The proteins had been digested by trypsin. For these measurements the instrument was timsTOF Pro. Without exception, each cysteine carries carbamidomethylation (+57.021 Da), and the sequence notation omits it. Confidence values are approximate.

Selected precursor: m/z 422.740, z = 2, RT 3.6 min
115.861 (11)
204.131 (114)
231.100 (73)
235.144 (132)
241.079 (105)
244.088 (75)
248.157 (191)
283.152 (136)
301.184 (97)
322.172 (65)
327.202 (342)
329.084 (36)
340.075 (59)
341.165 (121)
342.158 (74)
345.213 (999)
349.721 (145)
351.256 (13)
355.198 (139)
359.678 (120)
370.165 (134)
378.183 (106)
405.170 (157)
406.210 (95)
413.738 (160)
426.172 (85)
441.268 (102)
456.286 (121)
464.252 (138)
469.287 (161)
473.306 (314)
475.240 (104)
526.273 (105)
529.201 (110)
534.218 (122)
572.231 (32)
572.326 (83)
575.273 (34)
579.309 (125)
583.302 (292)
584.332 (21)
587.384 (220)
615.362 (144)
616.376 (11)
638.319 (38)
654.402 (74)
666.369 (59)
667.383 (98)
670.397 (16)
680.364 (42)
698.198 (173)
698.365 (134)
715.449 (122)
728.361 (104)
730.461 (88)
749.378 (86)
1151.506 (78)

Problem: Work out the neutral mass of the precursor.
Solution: (m/z − 1.00728) × 2 = 843.465 Da.

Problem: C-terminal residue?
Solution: K = lysine.

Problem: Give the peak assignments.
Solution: a2 at 231.100, b2-H2O at 241.079, y2 at 248.157, y3-H2O at 327.202, y3 at 345.213, prec-H2O^2 at 413.738, y4-NH3 at 456.286, y4 at 473.306, b5-H2O at 579.309, b6-H2O at 680.364, b6 at 698.365, y6 at 715.449

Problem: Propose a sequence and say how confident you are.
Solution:
  EEIKPTK (prob. 0.95)